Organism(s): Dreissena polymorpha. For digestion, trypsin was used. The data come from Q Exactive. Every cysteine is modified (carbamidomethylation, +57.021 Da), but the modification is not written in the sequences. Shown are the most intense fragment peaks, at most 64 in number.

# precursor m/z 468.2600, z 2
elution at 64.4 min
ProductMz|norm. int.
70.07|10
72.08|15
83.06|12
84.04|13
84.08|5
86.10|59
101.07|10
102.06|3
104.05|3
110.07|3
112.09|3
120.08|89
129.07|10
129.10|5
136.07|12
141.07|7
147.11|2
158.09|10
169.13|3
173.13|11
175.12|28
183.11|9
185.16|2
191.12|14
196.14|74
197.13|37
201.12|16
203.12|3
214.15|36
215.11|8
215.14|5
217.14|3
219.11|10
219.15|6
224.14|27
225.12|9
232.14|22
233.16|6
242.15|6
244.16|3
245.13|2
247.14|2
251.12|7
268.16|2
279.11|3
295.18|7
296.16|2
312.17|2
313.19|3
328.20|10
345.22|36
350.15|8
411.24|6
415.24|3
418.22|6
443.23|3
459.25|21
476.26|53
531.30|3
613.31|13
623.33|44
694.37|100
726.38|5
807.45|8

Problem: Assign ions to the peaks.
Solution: [(175.12, "y1 +R"), (232.14, "y2 +G"), (345.22, "y3 +L"), (476.26, "y4 +M"), (623.33, "y5 +F"), (312.17, "y5++"), (694.37, "y6 +A"), (807.45, "y7 +L"), (242.15, "b2 +QL"), (313.19, "b3 +A"), (158.09, "y1-NH3"), (215.11, "y2-NH3"), (328.20, "y3-NH3"), (224.14, "b2-H2O"), (225.12, "b2-NH3"), (295.18, "b3-H2O"), (296.16, "b3-NH3"), (443.23, "b4-NH3"), (101.07, "a1"), (214.15, "a2"), (459.25, "parent-H2O++"), (191.12, "internal-AF-CO"), (217.14, "internal-ML-CO"), (219.11, "internal-AF"), (245.13, "internal-ML"), (251.12, "internal-FM-CO"), (279.11, "internal-FM"), (350.15, "internal-AFM"), (84.04, "imm(Q-NH3)"), (86.10, "imm(L/I)"), (104.05, "imm(M)"), (112.09, "imm(R-NH3)"), (120.08, "imm(F)")]

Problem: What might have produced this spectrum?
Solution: QLAFMLGR
Confidence: very high
Alternatives: none